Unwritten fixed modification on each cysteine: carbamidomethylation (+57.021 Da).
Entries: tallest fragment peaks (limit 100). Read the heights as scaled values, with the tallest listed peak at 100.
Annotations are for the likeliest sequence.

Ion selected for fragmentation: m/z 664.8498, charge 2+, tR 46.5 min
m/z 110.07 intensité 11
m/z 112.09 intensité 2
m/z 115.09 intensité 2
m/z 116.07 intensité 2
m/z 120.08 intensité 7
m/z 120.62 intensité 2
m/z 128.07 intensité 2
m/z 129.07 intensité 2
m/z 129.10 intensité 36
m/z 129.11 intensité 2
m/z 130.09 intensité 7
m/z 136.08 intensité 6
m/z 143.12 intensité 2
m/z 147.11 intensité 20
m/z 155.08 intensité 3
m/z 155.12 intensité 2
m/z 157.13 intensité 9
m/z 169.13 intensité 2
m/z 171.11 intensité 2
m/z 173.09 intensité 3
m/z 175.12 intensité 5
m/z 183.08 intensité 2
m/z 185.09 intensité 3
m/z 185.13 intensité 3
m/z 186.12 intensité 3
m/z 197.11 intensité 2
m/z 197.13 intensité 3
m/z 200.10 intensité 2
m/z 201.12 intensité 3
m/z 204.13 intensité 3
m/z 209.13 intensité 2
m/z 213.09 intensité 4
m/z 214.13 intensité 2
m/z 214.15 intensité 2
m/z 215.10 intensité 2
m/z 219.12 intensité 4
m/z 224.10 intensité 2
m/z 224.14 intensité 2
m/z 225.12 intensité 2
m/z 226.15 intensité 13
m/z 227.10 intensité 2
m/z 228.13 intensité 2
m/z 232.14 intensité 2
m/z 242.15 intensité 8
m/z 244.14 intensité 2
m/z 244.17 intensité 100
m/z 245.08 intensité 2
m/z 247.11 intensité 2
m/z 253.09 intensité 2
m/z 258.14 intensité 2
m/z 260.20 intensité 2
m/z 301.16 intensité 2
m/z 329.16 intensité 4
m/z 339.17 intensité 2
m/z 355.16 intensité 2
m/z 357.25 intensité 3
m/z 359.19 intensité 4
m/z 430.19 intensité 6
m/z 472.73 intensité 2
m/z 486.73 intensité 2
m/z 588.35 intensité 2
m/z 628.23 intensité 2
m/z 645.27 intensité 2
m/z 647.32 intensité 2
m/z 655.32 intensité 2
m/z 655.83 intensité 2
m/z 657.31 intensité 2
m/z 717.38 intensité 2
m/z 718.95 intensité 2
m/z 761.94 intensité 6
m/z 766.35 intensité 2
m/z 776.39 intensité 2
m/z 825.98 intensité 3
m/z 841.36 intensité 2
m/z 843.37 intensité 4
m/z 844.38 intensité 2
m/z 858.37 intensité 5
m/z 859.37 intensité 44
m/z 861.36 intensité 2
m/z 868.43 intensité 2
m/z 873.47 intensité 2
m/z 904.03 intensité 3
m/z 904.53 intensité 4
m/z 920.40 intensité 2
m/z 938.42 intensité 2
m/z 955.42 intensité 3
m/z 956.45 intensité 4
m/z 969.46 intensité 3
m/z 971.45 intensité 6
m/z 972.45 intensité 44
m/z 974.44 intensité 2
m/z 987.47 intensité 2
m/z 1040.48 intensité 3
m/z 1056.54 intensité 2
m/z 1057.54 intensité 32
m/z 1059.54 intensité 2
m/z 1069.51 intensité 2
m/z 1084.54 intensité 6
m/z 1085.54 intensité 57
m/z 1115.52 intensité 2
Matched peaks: {"y2": 244.17, "b9": 1085.54, "b8": 972.45, "b7": 859.37, "y1-H2O": 129.10, "a9": 1057.54, "y1": 147.11, "y2-H2O": 226.15, "y1-NH3": 130.09, "b7^2+": 430.19, "b3": 329.16, "y3": 357.25, "b8-NH3": 955.42, "imm R": 129.11, "b8^2+": 486.73, "b5": 645.27, "imm R-NH3": 112.09, "int VD": 215.10, "a3": 301.16, "b2-NH3": 197.11, "b2": 214.13, "b7-H2O": 841.36}
Possible peptides:
1) GRDW[Oxidation]NVDLIPK (likely)
Observed mass: 1327.685 Da

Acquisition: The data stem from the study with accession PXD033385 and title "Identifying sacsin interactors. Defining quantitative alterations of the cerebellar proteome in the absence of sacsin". Species in the dataset: Homo sapiens and Mus musculus. Experimental condition: strain: C57BL/6; material: cerebellum; genotype: Sacs knockout; extract: whole tissue lysate (8 M urea); method: Orbitrap Exploris 480. The protease here was trypsin. Note that fragmentation was by HCD.